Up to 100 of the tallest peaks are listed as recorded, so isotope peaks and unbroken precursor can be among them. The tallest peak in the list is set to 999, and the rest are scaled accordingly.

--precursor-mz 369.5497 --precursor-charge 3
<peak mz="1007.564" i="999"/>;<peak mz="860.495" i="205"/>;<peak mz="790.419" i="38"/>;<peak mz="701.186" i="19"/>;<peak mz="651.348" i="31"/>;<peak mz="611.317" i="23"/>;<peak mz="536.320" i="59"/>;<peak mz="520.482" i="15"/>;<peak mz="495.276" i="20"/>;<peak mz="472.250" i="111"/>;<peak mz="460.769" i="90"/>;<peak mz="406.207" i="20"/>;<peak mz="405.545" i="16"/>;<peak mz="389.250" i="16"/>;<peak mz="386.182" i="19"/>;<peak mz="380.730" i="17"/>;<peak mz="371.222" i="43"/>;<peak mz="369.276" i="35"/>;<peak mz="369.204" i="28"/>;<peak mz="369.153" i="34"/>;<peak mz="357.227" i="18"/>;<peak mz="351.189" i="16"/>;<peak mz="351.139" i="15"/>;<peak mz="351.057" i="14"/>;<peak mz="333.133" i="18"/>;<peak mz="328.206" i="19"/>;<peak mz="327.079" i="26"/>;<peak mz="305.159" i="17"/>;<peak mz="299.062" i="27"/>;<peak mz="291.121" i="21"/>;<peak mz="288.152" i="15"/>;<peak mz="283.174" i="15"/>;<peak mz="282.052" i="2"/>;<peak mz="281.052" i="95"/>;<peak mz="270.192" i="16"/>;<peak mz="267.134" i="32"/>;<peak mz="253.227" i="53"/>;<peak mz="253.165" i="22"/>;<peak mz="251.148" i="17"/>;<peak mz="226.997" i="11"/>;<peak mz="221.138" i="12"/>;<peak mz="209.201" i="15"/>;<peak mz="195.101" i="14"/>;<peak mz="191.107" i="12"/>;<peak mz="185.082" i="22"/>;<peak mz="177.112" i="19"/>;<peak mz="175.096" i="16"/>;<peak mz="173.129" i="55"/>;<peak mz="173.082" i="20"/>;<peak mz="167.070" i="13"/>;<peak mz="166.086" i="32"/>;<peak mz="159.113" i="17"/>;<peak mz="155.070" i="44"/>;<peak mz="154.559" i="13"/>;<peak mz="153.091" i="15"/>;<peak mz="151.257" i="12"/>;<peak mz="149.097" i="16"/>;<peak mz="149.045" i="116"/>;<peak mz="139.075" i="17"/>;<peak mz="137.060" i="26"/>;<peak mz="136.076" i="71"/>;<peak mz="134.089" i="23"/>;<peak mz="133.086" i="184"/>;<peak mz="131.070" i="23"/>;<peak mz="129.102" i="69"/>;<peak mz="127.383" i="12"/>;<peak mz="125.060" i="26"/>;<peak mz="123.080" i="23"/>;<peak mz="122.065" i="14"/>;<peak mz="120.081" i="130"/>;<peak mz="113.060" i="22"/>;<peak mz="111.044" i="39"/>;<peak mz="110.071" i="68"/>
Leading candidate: VSLRDLRTF (prob. 99%)
Mods: none
Molecular formula: C49H83N15O14
Protein match: PAN2-PAN3 deadenylation complex catalytic subunit PAN2 (PAN2, Q504Q3)
Protein's organism: Homo sapiens
Residues whose order the peaks leave open: L3-R4, L6-R7
Peak identities: 120.081 imm(F) | 159.113 a2 | 166.086 y1 | 267.134 y2 | 270.192 internal LR | 357.227 internal SLR | 406.207 y3-NH3 | 460.769 y7++ | 472.250 internal SLRD | 495.276 y8-H2O++ | 536.320 y4 | 651.348 y5 | 790.419 y6-NH3 | 1007.564 y8

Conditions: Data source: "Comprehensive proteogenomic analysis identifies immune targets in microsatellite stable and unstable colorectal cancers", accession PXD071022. The sample comes from Homo sapiens. Conditions of this sample: material: primary tumor tissue (colon); clinical group: colorectal adenocarcinoma; extract: HLA class I peptides (W6/32 immunoprecipitation). Proteolytic digestion was not part of the sample preparation. Acquisition was done on Orbitrap Ascend.